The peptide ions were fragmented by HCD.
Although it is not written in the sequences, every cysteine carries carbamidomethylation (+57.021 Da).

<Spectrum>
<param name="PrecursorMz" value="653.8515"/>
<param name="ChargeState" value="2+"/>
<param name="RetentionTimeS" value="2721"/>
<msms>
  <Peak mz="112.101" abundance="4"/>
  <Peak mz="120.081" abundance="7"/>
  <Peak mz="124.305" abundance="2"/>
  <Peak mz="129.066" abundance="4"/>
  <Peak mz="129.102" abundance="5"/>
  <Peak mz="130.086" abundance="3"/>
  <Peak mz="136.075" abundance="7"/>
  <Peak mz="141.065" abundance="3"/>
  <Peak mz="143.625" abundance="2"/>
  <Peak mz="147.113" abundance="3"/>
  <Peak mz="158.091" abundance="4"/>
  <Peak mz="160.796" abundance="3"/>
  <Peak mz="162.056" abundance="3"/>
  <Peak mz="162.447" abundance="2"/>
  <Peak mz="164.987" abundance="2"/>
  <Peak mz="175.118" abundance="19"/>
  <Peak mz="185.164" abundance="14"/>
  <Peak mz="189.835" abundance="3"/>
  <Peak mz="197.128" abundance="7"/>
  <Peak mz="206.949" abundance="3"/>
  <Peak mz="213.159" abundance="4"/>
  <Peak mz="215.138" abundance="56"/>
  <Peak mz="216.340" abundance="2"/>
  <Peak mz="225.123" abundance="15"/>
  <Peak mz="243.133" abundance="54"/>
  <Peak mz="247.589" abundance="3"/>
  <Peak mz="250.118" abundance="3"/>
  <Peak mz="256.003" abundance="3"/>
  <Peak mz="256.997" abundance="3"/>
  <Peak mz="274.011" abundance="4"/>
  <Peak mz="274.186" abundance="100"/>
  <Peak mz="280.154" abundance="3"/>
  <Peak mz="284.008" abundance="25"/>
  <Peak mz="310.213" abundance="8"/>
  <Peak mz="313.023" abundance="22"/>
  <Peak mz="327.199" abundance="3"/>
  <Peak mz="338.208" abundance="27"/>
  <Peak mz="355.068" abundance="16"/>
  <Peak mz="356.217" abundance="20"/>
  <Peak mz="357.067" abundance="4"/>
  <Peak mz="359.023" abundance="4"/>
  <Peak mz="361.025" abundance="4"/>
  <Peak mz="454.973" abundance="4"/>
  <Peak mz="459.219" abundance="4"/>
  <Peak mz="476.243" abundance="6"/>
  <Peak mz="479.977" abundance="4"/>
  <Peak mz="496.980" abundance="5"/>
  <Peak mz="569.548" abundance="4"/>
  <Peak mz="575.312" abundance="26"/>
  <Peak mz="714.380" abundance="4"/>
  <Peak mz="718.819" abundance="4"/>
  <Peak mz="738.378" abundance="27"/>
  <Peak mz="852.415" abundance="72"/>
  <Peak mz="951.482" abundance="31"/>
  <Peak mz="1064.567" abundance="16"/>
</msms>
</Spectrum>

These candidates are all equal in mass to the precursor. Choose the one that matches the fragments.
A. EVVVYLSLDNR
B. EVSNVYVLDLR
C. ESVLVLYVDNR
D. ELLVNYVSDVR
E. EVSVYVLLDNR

(D)

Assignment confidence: firm
Ions assigned: imm Y (136.075), y1-NH3 (158.091), y1 (175.118), LV-CO internal (185.164), LV internal (213.159), a2 (215.138), b2-H2O (225.123), b2 (243.133), y2 (274.186), LVN internal (327.199), b3-H2O (338.208), b3 (356.217), y4-NH3 (459.219), y4 (476.243), y5 (575.312), b6-H2O (714.380), y6 (738.378), y7 (852.415), y8 (951.482), y9 (1064.567)